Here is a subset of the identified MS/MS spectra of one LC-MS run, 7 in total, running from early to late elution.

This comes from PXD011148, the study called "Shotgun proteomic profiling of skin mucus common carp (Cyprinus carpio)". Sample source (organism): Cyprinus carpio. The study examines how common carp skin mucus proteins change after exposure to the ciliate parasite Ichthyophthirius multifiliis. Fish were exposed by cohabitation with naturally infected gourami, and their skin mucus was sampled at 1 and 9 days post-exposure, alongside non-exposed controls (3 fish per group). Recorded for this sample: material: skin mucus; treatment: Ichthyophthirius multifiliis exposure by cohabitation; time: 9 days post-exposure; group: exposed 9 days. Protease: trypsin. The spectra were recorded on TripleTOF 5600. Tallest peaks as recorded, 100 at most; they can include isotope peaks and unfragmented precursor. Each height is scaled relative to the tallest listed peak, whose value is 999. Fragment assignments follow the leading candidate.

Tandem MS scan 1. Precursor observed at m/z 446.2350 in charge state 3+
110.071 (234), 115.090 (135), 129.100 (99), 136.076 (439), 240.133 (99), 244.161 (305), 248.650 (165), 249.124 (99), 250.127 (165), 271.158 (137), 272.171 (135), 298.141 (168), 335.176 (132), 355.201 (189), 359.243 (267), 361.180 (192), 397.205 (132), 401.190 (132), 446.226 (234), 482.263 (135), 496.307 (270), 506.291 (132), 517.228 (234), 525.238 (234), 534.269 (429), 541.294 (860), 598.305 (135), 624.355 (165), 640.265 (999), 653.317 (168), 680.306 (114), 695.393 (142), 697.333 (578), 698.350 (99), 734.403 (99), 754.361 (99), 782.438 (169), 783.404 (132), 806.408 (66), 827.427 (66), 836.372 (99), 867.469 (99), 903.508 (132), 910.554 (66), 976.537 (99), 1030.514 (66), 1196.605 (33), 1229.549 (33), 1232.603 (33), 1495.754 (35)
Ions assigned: 136.076 (Imm-Y); 240.133 (b3-NH3); 244.161 (y2); 271.158 (y5²⁺); 298.141 (PAE internal); 355.201 (y3-H2O); 534.269 (b5); 541.294 (y5); 680.306 (b6-NH3); 697.333 (b6)
ID: KAGNYYVPAEPK - very likely
Precursor mass error: +0.6 ppm

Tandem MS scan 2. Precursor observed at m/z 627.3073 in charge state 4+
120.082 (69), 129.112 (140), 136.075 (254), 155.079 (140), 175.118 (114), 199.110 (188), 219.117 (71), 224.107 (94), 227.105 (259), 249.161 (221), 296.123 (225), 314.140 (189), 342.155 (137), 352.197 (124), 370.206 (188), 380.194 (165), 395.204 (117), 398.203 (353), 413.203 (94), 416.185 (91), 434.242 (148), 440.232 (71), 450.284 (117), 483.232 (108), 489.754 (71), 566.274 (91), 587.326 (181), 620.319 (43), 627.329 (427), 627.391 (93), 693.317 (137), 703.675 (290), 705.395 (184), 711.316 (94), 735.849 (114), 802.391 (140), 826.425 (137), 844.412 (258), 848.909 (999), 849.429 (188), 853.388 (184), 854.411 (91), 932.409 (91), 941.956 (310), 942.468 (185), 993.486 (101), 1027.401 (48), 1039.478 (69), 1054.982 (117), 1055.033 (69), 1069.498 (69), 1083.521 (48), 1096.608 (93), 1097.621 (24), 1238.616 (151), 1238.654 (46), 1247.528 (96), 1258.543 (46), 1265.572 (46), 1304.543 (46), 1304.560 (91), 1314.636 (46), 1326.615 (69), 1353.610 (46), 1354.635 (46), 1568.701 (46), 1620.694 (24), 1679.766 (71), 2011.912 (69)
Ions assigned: 120.082 (Imm-F); 129.112 (Imm-R); 155.079 (b2); 224.107 (b3-H2O); 342.155 (HGF internal); 370.206 (a5); 380.194 (b5-H2O); 398.203 (b5); 413.203 (VPES internal); 566.274 (y14³⁺); 587.326 (y5); 693.317 (b8-H2O); 703.675 (y18³⁺); 711.316 (b8); 735.849 (y12²⁺); 844.412 (y7); 848.909 (y14²⁺); 941.956 (y16²⁺); 1054.982 (y18²⁺); 1679.766 (y14-NH3); 2011.912 (y17)
ID: GPSGVPESVPEGRHEFPC[Carbamidomethyl]HGFVK - very likely
Precursor mass error: +5.6 ppm

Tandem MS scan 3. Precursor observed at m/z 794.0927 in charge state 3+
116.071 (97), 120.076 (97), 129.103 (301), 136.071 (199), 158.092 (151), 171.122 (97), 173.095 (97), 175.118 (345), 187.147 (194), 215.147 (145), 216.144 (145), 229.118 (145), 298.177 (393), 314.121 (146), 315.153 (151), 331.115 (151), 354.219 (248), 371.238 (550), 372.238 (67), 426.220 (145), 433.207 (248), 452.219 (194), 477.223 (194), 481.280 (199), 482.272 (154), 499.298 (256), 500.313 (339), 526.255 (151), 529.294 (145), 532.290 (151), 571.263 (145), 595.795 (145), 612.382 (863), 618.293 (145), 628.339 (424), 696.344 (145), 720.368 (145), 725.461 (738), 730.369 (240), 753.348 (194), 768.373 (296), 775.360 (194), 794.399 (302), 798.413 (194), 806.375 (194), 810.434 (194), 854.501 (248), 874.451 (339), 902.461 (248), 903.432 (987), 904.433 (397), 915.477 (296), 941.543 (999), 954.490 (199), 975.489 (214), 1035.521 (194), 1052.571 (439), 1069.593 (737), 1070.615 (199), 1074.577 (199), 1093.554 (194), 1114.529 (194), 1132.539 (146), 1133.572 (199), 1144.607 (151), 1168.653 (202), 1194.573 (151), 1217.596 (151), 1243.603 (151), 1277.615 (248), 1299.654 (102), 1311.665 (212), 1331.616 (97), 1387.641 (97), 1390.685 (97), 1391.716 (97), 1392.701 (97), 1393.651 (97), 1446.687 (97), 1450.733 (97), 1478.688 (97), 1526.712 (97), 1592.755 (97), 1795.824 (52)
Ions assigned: 158.092 (y1-NH3); 175.118 (y1); 187.147 (a2); 298.177 (b3-H2O); 354.219 (y3-NH3); 371.238 (y3); 372.238 (y3 13C); 482.272 (y4-NH3); 499.298 (y4); 612.382 (y5); 720.368 (b15²⁺); 725.461 (y6); 854.501 (y7); 941.543 (y8); 1052.571 (y9-NH3); 1069.593 (y9); 1074.577 (y21-H2O²⁺); 1093.554 (b12-H2O); 1168.653 (y10); 1311.665 (b14)
ID: ITTLGSSHGGLSTVQSEILQPVR - very likely
Precursor mass error: -8.2 ppm

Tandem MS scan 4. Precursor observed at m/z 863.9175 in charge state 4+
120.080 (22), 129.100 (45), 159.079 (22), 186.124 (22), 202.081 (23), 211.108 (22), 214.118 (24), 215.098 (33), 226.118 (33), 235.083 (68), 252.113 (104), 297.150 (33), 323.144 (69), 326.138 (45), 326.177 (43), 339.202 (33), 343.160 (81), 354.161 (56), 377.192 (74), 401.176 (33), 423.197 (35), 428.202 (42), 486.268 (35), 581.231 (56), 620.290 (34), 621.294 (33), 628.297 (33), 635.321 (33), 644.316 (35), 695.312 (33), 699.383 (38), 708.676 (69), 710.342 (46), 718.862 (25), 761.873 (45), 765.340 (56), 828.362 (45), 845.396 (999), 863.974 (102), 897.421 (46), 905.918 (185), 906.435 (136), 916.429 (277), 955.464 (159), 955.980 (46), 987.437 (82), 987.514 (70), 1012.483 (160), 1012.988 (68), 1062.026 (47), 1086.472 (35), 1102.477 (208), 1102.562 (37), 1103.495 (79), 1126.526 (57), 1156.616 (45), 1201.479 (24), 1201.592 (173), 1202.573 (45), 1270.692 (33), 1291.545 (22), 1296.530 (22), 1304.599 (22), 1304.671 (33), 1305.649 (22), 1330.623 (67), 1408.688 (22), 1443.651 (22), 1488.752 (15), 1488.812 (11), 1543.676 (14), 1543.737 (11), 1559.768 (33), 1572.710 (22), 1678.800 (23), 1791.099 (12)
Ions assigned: 186.124 (NV-CO internal); 202.081 (SN internal); 214.118 (NV internal); 226.118 (PQ internal); 235.083 (b2-NH3); 252.113 (b2); 323.144 (b3); 343.160 (NVE internal); 377.192 (y3); 423.197 (y7²⁺); 581.231 (b5); 620.290 (y5); 644.316 (b12-NH3²⁺); 761.873 (b14²⁺); 765.340 (b7); 828.362 (y7-NH3); 845.396 (y7); 897.421 (b17-NH3²⁺); 905.918 (b17²⁺); 916.429 (y8); 955.464 (b18²⁺); 1012.483 (b19²⁺); 1012.988 (b19²⁺ 13C); 1062.026 (b20²⁺); 1102.477 (y10); 1126.526 (b21²⁺); 1304.599 (b25²⁺); 1304.671 (b12); 1330.623 (y12); 1408.688 (b27-NH3²⁺); 1543.737 (y14); 1678.800 (b16-H2O)
ID: NHAEELAALRAQMSSSNVNVEVDAAPQQDMAR - near certain
Precursor mass error: +5.8 ppm

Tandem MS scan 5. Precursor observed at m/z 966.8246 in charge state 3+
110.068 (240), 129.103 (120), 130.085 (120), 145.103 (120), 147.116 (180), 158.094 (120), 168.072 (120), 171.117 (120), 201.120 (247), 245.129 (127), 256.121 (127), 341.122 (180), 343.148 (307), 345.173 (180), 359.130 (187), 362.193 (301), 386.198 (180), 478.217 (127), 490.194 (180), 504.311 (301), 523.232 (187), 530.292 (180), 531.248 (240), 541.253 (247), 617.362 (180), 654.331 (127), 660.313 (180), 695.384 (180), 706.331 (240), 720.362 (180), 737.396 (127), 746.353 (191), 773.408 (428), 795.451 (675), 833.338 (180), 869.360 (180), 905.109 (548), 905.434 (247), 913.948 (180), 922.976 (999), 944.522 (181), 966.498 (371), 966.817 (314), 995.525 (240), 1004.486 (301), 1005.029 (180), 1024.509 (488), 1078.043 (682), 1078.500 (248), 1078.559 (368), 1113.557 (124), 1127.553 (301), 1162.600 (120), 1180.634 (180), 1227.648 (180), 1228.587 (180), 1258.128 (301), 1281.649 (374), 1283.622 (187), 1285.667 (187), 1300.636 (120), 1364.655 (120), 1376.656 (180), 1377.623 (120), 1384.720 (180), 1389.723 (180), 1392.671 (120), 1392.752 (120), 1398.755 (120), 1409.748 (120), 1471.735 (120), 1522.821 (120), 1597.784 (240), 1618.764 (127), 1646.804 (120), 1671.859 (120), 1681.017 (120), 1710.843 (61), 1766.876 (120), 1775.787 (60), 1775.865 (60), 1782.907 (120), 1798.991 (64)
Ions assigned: 110.068 (Imm-H); 130.085 (y1-NH3); 504.311 (y4); 795.451 (y7); 966.817 (precursor³⁺); 1024.509 (y9); 1162.600 (y11-H2O); 1281.649 (y12); 1376.656 (b13); 1392.671 (y13-NH3); 1471.735 (b14-H2O); 1522.821 (y14); 1775.865 (b17)
ID: SKQTPSGFTLDDVIQTGVDNPGHPFIK - very likely
Precursor mass error: -1.4 ppm

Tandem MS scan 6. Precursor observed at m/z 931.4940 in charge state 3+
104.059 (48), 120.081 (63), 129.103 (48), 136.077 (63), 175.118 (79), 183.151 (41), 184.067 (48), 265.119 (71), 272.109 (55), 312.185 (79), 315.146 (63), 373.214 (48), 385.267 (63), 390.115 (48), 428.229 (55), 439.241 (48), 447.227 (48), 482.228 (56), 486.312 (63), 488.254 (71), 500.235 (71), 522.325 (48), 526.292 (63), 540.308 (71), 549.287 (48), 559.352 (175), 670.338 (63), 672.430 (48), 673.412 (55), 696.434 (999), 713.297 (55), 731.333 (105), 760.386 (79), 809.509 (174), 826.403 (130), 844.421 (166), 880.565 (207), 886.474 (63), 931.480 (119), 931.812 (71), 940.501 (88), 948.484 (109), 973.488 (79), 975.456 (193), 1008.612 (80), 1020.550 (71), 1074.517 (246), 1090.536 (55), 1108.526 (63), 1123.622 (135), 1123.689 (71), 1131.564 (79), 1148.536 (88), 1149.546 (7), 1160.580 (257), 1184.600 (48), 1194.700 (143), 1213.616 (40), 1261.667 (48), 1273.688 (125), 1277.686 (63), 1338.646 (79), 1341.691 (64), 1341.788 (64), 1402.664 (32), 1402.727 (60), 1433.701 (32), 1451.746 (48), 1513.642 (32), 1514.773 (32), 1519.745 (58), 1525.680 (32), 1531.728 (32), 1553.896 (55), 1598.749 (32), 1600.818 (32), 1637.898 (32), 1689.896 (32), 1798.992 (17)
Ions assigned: 120.081 (Imm-F); 136.077 (Imm-Y); 175.118 (y1); 265.119 (b2); 486.312 (y4); 522.325 (PLTPI internal); 696.434 (y6); 731.333 (b8); 809.509 (y7); 880.565 (y8); 1008.612 (y9); 1090.536 (b11-H2O); 1108.526 (b11); 1123.622 (y10); 1194.700 (y11); 1338.646 (b13); 1433.701 (b14-H2O); 1451.746 (b14); 1553.896 (y14)
ID: YTPPGAGSYTIMVLFADQAIPLTPIR - near certain
Precursor mass error: -0.6 ppm

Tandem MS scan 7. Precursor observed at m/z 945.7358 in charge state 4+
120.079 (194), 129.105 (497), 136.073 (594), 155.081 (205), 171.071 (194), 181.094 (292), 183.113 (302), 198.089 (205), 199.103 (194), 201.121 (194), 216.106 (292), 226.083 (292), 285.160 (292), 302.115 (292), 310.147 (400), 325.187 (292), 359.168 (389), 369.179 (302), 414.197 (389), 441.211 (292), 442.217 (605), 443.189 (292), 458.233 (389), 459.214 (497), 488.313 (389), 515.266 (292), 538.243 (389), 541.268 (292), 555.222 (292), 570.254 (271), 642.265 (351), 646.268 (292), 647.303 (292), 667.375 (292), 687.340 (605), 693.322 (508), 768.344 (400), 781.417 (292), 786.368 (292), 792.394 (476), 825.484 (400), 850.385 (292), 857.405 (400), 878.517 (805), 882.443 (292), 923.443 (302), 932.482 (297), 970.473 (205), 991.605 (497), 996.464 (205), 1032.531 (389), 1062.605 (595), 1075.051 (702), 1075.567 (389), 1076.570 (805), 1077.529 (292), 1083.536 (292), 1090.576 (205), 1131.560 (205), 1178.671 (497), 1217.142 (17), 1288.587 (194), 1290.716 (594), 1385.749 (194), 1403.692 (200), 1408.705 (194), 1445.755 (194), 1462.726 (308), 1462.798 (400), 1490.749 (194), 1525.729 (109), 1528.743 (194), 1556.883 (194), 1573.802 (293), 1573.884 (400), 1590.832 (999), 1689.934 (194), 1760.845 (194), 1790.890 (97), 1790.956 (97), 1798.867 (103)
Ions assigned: 120.079 (Imm-F); 136.073 (Imm-Y); 201.121 (a2); 325.187 (NLP internal); 359.168 (PFN internal); 414.197 (QGDI internal); 488.313 (y4); 538.243 (b5-H2O); 693.322 (PPYTAY internal); 878.517 (y7); 991.605 (y8); 996.464 (b9-H2O); 1075.051 (y19²⁺); 1075.567 (y29³⁺); 1217.142 (y22²⁺); 1290.716 (y11); 1445.755 (y13-NH3); 1462.798 (y13); 1573.802 (y14-NH3); 1590.832 (y14); 1689.934 (y15); 1790.956 (y16)
ID: DLPTEPPYTAYVGNLPFNTVQGDIDAIFKDLSIR - very likely
Precursor mass error: +1.2 ppm